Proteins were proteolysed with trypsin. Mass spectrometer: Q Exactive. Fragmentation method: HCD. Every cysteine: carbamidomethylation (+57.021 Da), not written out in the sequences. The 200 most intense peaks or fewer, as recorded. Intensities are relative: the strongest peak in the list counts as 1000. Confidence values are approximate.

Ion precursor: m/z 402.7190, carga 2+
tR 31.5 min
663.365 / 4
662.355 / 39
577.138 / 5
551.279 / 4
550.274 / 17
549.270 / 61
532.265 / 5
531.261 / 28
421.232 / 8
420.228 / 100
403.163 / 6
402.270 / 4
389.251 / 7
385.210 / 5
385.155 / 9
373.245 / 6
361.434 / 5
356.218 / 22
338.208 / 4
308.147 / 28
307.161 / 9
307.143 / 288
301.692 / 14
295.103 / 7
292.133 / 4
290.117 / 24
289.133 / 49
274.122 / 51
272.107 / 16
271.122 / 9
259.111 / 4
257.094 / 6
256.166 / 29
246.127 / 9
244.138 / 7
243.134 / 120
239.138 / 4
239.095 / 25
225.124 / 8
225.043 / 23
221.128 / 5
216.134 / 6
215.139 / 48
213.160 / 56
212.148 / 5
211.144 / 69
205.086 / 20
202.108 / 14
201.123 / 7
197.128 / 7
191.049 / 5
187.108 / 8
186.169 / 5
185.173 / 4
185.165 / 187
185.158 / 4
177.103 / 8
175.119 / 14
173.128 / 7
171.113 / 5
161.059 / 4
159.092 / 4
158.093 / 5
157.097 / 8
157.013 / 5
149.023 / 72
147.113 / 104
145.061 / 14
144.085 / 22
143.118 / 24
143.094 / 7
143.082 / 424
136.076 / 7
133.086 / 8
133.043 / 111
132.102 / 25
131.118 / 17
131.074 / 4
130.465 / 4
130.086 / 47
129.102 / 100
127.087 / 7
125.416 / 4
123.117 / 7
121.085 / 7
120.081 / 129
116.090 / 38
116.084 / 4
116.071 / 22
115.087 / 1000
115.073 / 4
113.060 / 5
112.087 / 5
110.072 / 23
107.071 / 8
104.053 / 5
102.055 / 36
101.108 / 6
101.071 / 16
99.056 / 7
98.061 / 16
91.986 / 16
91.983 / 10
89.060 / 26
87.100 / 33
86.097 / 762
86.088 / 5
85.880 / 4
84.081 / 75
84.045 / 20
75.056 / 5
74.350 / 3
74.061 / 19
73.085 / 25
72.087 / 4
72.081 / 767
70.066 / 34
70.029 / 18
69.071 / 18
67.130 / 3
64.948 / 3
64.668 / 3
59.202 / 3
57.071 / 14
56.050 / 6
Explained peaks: y1 (147.113); y2 (307.143); y3 (420.228); y4 (549.270); y5 (662.355); b2 (143.082); b3 (256.166); b4 (385.210); y1-18 (129.102); y1-17 (130.086); y2-18 (289.133); y2-17 (290.117); y4-18 (531.261); a2 (115.087); IE-28 internal (215.139); IE-18 internal (225.124); IE internal (243.134); LC-28 internal (246.127); LC internal (274.122); IEL-18 internal (338.208); IEL internal (356.218); ELC-18 internal (385.155); ELC internal (403.163); immonium E-18 (84.045); immonium K-17 (84.081); immonium L/I (86.097); immonium K (101.108); immonium E (102.055); immonium C(cam) (133.043); immonium L/I iso1 (87.100); a2 iso1 (116.090); b2 iso1 (144.085); IE internal iso1 (244.138); y2 iso1 (308.147); y3 iso1 (421.232); y4-18 iso1 (532.265); y4 iso1 (550.274); y4 iso2 (551.279)
Hits:
#1 AAIELCK (0.50)
#2 AAIECLK (0.20)
These differ by one swap of neighbours.
Precursor neutral mass: 803.423 Da